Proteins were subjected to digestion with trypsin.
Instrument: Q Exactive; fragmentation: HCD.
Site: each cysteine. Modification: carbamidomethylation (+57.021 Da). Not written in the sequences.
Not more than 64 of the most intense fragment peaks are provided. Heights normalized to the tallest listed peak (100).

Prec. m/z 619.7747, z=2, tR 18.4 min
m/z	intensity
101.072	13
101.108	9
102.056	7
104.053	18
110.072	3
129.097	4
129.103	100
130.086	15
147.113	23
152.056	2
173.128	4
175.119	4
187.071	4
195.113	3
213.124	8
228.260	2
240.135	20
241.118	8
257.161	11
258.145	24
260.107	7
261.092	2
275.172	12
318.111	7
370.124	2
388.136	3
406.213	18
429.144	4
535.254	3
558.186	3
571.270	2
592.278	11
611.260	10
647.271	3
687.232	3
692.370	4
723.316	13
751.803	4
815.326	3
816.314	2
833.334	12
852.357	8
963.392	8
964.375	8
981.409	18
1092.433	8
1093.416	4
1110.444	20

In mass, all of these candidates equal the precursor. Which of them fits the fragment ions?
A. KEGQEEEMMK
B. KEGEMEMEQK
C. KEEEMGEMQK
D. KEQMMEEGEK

KEEEMGEMQK, labeled C. For the b and y ions, the match counts are 5 for A, 8 for B, 14 for C and 6 for D.

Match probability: 99%
Fragment assignments: y1+ 147.11, y2+ 275.17, y3+ 406.21, y4+ 535.25, y5+ 592.28, y6+ 723.32, y7+ 852.36, y8+ 981.41, y9+ 1110.44, b2+ 258.15, b5+ 647.27, b7+ 833.33, b8+ 964.38, b9+ 1092.43, y1-H2O+ 129.10, y1-NH3+ 130.09, y2-H2O+ 257.16, y8-H2O+ 963.39, y9-NH3+ 1093.42, b2-H2O+ 240.14, b2-NH3+ 241.12, b7-H2O+ 815.33, b7-NH3+ 816.31, a1+ 101.11, p-NH3++ 611.26, int GE 187.07, int MQ 260.11, int EM 261.09, int EMG 318.11, int EEE-H2O 370.12, int EEE 388.14, imm Q 101.07, imm E 102.06, imm M 104.05